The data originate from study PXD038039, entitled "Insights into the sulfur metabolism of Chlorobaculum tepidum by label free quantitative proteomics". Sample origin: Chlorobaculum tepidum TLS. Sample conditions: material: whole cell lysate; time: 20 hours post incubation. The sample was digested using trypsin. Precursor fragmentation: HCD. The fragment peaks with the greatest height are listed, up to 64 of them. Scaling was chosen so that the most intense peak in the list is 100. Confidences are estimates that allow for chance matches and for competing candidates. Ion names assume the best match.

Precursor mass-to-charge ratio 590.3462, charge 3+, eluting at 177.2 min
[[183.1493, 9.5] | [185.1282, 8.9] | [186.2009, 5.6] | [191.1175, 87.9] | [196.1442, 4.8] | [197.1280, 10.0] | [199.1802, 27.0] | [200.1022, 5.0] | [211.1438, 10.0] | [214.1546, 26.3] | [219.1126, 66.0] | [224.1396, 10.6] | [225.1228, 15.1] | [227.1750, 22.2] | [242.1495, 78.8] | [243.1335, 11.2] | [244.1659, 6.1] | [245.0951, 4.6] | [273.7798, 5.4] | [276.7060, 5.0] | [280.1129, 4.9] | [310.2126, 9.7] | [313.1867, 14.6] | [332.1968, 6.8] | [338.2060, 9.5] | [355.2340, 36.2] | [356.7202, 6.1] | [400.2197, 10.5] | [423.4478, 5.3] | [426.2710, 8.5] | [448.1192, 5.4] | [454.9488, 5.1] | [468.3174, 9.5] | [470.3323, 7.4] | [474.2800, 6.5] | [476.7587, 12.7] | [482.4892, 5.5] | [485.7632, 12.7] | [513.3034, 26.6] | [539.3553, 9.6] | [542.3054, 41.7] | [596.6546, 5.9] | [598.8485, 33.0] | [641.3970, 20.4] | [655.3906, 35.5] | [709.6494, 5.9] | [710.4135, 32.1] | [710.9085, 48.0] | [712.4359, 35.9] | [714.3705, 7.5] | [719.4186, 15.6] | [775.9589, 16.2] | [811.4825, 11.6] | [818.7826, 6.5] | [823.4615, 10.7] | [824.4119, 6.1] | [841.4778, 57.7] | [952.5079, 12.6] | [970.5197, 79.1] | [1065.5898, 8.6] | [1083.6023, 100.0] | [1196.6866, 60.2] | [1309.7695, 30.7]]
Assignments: 400.22 -> y4+, 513.30 -> y5+, 641.40 -> y6+, 712.44 -> y7+, 356.72 -> y7++, 841.48 -> y8+, 970.52 -> y9+, 485.76 -> y9++, 1083.60 -> y10+, 542.31 -> y10++, 1196.69 -> y11+, 598.85 -> y11++, 1309.77 -> y12+, 655.39 -> y12++, 719.42 -> y13++, 775.96 -> y14++, 811.48 -> y15++, 219.11 -> b2+, 332.20 -> b3+, 823.46 -> y8-H2O+, 952.51 -> y9-H2O+, 476.76 -> y9-H2O++, 1065.59 -> y10-H2O+, 710.41 -> y13-H2O++, 710.91 -> y13-NH3++, 191.12 -> a2+, 185.13 -> internal AI, 199.18 -> internal LL-CO, 214.15 -> internal IQ-CO, 225.12 -> internal LE-H2O, 227.18 -> internal LL, 242.15 -> internal IQ, 243.13 -> internal LE, 313.19 -> internal AIQ, 355.23 -> internal IQL, 426.27 -> internal AIQL, 468.32 -> internal IQLL
Putative peptide: FAIQLLLEEAKLD[Dehydrated]GVK
Probability correct: 0.85
Next best: none found
Modifications: dehydration on D13
Error: +1.9 ppm
Share of listed intensity explained: 86%
Protein match: Bacteriochlorophyllide d C-20 methyltransferase (bchU, Q8KGE0)
Location: 156-171
Taxon: Chlorobaculum tepidum
Observed mass: 1768.017 Da